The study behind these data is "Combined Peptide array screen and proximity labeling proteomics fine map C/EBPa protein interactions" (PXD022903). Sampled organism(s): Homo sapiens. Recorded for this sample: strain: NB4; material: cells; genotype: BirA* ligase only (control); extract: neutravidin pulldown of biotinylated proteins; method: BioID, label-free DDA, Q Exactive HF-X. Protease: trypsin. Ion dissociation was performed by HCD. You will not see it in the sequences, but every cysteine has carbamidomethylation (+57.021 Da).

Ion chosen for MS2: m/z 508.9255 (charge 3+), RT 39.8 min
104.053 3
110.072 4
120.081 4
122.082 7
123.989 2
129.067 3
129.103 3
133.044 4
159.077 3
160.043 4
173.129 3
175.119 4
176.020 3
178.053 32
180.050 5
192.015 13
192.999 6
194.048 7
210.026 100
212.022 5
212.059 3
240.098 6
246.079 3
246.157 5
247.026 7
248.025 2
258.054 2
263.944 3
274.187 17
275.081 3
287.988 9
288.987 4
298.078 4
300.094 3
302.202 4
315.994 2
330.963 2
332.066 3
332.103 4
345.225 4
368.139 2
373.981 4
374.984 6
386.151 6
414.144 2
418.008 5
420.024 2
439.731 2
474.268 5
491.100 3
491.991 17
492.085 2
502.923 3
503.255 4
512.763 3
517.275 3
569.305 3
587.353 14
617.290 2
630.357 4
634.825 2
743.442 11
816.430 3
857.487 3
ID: QQMLEQHLQDVR (0.90)
Modifications: none; Molecular formula: C63H105N21O21S; Calculated mass: 1523.7515 Da; Error: +2.1 ppm; Share of listed intensity explained: 14%; Cleavages seen: 7 of 11; Source protein: Signal transducer and activator of transcription 3 (STAT3, P40763); Position in protein: 141-152; Residues whose order the peaks leave open: E5-H7, Q9-D10
Ion assignments: 175.119: y1+ +R, 274.187: y2+ +V, 517.275: y4+ +QD, 630.357: y5+ +L, 512.763: y8++ +EQH, 569.305: y9++ +L, 634.825: y10++ +M, 439.731: y7-NH3++, 240.098: b2-NH3+, 617.290: b10-H2O++, 502.923: prec-H2O+++, 104.053: immonium M, 110.072: immonium H, 503.255: prec-H2O+++ isotope